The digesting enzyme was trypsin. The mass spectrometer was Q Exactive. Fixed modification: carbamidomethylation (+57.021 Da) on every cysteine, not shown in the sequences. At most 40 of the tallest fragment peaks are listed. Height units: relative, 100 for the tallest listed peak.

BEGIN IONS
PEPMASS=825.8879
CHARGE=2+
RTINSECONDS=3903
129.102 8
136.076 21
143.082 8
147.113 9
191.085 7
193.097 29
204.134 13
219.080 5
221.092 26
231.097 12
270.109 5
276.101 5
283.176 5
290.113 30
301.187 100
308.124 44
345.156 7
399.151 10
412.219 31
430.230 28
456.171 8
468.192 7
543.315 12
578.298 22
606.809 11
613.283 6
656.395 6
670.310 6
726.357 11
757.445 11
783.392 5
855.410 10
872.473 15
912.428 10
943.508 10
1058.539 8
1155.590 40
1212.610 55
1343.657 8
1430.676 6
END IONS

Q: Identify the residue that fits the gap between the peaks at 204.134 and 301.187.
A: Spacing 97.053 -> proline (P), residue mass 97.053.

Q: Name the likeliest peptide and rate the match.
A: GYSMGPDADTLIEPGK
Confidence: 99%
Competing matches: -

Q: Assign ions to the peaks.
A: 129.102 = y1-H2O | 136.076 = imm. Y | 147.113 = y1 | 191.085 = internal-SM-CO | 193.097 = a2 | 204.134 = y2 | 219.080 = internal-SM | 221.092 = b2 | 270.109 = internal-GPD | 276.101 = internal-SMG | 283.176 = y3-H2O | 290.113 = b3-H2O | 301.187 = y3 | 308.124 = b3 | 399.151 = internal-PDAD | 412.219 = y4-H2O | 430.230 = y4 | 543.315 = y5 | 578.298 = y11 2+ | 606.809 = y12 2+ | 613.283 = internal-PDADTL | 656.395 = y6 | 757.445 = y7 | 872.473 = y8 | 943.508 = y9 | 1058.539 = y10 | 1155.590 = y11 | 1212.610 = y12 | 1343.657 = y13 | 1430.676 = y14

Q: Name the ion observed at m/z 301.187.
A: The m/z 301.187 peak is y3, meaning the last 3 residues (PGK), charge 1+.